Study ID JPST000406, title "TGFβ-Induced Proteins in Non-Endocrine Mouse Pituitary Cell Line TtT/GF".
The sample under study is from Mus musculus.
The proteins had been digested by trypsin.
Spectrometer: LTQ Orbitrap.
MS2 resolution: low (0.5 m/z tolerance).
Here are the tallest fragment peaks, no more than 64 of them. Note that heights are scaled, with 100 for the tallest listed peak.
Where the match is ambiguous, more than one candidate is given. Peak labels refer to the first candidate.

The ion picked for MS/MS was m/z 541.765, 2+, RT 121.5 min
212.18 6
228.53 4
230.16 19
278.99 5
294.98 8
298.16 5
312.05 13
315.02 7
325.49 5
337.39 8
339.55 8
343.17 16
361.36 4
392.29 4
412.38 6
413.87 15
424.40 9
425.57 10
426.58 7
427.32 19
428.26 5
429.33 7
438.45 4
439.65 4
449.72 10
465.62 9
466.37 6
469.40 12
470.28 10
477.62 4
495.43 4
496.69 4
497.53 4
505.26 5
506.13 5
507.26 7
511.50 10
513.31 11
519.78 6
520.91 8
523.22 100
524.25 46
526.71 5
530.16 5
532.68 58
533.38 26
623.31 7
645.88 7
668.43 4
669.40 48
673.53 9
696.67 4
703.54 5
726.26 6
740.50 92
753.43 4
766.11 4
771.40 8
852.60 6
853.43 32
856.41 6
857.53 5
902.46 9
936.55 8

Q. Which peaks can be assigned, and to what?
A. 312.05 -> y2 +MR(+6), 425.57 -> y3 +I, 669.40 -> y5 +ED, 740.50 -> y6 +A, 853.43 -> y7 +L, 427.32 -> y7^2+, 230.16 -> b2 +DN, 343.17 -> b3 +L, 771.40 -> b7, 902.46 -> b8 +M, 212.18 -> b2-H2O, 753.43 -> b7-H2O, 532.68 -> precursor-H2O^2+

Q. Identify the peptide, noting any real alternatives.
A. DNLAEDIMR(+6)
Posterior probability: 0.99

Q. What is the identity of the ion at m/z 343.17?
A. Ion: b3. m/z: 343.17. Corresponds to the first 3 residues (DNL), charge 1+.

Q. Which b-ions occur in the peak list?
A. b2, b3, b7 and b8.